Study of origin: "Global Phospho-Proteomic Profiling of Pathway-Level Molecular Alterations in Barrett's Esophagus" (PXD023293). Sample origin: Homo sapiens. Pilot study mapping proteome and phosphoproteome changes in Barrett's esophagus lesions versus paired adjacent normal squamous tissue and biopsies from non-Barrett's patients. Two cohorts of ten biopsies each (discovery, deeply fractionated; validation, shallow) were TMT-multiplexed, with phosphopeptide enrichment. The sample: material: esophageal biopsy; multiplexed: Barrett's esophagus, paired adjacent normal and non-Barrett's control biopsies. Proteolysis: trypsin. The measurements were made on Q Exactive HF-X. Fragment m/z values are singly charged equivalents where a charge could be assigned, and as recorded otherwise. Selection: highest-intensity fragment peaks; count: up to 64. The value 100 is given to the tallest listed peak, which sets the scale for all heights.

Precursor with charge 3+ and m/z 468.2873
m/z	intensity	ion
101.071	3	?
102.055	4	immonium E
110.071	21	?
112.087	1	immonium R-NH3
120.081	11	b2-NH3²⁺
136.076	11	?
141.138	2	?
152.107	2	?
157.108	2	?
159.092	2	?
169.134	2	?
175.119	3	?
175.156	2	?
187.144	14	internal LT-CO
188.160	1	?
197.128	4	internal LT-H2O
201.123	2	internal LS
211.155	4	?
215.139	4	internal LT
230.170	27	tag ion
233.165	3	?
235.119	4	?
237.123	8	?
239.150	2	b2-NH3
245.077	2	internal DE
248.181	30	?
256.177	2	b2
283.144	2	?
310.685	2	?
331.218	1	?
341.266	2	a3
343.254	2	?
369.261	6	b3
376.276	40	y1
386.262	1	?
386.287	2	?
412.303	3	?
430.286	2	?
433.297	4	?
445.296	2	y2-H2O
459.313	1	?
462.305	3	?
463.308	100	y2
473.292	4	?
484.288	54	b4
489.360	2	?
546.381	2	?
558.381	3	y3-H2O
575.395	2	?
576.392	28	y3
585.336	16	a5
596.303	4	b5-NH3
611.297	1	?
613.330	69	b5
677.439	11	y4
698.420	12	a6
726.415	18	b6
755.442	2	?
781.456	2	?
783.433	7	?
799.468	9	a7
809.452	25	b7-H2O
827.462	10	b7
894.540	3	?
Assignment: RVLDELTLSK(tmt) [99%]
Chemical formula: C59[13C]4H112N15[15N]O19
Theoretical neutral mass: 1401.8394 Da
Share of listed intensity explained: 77%
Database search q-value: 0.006
Protein: Keratin, type I cytoskeletal 13 (KRT13, P13646)
Location: 213-222
Neutral mass: 1401.840 Da